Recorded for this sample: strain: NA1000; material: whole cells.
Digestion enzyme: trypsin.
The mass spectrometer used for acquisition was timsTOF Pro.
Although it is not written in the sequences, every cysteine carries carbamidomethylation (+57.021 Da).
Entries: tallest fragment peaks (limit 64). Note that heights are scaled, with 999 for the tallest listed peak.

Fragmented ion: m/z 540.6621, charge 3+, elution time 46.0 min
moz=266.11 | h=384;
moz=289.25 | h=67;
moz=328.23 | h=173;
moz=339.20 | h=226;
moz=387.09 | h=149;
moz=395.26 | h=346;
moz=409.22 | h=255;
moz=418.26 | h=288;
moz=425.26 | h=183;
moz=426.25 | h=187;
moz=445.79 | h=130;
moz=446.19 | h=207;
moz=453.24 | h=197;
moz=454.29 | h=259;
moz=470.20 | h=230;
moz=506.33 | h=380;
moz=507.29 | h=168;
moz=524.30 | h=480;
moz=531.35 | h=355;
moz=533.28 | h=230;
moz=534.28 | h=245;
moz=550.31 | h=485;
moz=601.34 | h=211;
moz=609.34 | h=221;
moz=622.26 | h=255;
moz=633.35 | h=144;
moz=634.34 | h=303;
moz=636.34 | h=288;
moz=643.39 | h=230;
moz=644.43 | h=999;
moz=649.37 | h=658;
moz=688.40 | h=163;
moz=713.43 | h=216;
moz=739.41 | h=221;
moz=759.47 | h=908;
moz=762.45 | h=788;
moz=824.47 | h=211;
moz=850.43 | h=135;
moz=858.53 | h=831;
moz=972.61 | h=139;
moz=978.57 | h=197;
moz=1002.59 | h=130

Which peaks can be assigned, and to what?
y4 at 418.26, y5 at 531.35, y6 at 644.43, y7 at 759.47, y8 at 858.53, b5 at 453.24, b6 at 550.31, b7 at 649.37, b8 at 762.45, b6-NH3 at 533.28, internal PVPVL at 506.33

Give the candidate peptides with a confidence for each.
AANPVPVLVDILSALK
How sure: 0.99

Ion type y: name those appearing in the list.
y4, y5, y6, y7 and y8.